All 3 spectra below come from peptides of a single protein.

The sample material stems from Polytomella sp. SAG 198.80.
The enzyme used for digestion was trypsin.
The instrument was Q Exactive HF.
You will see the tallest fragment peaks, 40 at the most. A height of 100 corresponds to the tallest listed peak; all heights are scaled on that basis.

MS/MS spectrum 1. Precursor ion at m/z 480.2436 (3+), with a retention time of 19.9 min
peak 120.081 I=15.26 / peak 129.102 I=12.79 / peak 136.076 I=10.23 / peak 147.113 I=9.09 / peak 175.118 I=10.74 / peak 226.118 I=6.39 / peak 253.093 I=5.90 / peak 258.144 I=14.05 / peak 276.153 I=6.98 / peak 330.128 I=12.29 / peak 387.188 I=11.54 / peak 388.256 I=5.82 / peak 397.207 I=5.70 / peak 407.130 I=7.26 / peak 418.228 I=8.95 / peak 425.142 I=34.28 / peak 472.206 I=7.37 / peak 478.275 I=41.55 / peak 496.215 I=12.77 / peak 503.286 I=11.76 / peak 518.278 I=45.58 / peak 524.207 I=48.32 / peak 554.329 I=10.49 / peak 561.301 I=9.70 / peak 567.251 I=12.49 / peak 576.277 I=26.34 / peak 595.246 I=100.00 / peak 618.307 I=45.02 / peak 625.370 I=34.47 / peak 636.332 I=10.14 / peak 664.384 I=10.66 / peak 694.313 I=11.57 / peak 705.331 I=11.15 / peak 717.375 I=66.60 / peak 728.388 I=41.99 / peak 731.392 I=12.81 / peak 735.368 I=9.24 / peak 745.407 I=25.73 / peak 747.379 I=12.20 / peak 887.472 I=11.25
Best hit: HDGDVAVQVLEEK
Conf.: 0.99
Peak annotations: y1-H2O (129.102) | y1 (147.113) | b2 (253.093) | y2-H2O (258.144) | y2 (276.153) | y3-H2O (387.188) | b4-H2O (407.130) | b4 (425.142) | a5 (496.215) | y4 (518.278) | b5 (524.207) | a6 (567.251) | b6 (595.246) | b7 (694.313) | y6-NH3 (728.388) | y6 (745.407)

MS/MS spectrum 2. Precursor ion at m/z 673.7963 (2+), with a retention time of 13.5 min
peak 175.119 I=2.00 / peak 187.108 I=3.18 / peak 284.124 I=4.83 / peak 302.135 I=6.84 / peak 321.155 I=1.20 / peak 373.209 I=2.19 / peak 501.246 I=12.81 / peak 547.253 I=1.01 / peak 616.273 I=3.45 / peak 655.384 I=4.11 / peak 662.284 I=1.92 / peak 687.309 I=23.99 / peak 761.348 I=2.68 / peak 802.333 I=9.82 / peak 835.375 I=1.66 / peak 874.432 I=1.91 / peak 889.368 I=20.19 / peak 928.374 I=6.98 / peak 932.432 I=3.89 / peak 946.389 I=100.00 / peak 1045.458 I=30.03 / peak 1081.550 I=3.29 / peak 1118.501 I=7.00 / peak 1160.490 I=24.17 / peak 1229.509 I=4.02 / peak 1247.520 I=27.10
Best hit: VSDVGSDADYYR
Conf.: 0.99
Peak annotations: y1 (175.119) | b2 (187.108) | b3-H2O (284.124) | b3 (302.135) | y2-NH3 (321.155) | y3 (501.246) | y4 (616.273) | y5 (687.309) | y6 (802.333) | y7 (889.368) | y8-H2O (928.374) | y8 (946.389) | y9 (1045.458) | y10 (1160.490) | y11-H2O (1229.509) | y11 (1247.520)

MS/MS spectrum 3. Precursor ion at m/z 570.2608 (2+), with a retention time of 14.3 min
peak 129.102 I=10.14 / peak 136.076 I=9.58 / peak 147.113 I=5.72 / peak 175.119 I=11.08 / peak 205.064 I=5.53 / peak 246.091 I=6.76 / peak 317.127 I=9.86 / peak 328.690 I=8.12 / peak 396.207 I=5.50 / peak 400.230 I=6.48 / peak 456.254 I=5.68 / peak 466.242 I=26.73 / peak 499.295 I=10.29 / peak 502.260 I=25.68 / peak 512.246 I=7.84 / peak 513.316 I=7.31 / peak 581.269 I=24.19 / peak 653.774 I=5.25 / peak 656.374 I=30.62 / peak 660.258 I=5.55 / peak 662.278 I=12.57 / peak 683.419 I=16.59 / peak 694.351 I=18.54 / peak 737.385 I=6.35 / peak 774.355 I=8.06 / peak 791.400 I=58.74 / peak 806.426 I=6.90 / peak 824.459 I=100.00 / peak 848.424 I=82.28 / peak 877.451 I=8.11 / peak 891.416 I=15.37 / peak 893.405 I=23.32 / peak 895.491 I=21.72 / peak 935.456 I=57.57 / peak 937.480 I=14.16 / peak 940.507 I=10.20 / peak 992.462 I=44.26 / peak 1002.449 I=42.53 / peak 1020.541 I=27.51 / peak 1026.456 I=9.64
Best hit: M[+15.9949]GSGPLDQYR
Conf.: 0.99
Peak annotations: imm. Y (136.076) | y1 (175.119) | b2 (205.064) | y6(2+) (396.207) | y3 (466.242) | y4 (581.269) | y5 (694.351) | y6 (791.400) | y7 (848.424) | y8 (935.456)

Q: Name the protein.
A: ACT domain-containing protein (PPAR00522_LOCUS12570, A0A7S0V0Y4, Polytomella parva).

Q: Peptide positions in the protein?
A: VSDVGSDADYYR (389-400), HDGDVAVQVLEEK (464-476), MGSGPLDQYR (681-690).

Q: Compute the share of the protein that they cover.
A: 35 of 922 amino acid residues (4%).